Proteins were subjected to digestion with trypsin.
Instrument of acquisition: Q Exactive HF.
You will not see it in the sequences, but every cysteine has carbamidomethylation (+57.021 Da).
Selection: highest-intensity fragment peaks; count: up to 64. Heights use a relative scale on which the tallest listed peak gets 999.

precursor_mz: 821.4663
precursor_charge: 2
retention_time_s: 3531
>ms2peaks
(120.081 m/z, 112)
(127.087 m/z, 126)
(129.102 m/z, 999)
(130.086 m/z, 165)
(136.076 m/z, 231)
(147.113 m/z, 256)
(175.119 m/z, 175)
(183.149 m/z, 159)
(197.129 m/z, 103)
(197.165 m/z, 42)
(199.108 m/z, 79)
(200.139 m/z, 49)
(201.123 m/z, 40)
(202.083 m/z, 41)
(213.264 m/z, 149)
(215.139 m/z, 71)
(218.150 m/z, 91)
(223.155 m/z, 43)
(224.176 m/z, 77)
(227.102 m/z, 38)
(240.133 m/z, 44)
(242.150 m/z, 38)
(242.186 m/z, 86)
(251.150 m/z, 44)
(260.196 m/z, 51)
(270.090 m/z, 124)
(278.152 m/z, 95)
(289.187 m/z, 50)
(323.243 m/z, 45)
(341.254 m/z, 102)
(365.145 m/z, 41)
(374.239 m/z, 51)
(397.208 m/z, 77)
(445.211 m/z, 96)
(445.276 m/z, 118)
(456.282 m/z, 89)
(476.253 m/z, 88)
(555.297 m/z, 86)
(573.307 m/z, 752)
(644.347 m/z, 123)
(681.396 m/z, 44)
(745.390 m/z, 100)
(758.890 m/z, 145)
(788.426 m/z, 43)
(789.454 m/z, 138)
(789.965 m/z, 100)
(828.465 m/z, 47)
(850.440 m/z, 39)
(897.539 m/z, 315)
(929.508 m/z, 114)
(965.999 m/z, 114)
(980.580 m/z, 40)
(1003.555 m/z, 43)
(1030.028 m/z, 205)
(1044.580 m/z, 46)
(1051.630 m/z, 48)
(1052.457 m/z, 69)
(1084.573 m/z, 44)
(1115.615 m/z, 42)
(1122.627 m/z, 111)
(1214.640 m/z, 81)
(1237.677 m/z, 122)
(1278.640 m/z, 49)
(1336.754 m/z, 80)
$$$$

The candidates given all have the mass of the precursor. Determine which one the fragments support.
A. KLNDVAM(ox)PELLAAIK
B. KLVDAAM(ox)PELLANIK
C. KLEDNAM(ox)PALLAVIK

The answer is B. Series b and y, matched ions: 3 for A, 12 for B and 3 for C.

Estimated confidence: 99%
Assigned peaks: {"y(1)-H2O": 129.102, "y(1)-NH3": 130.086, "y(1)": 147.113, "b(2)-H2O": 224.176, "b(2)": 242.186, "y(2)": 260.196, "b(3)-H2O": 323.243, "b(3)": 341.254, "y(3)": 374.239, "y(4)": 445.276, "b(4)": 456.282, "b(7)-CH4SO": 681.396, "b(7)": 745.390, "y(8)": 897.539, "y(9)-CH4SO": 980.580, "y(9)": 1044.580, "b(10)": 1084.573, "y(10)": 1115.615, "y(12)-CH4SO": 1237.677, "y(13)-CH4SO": 1336.754}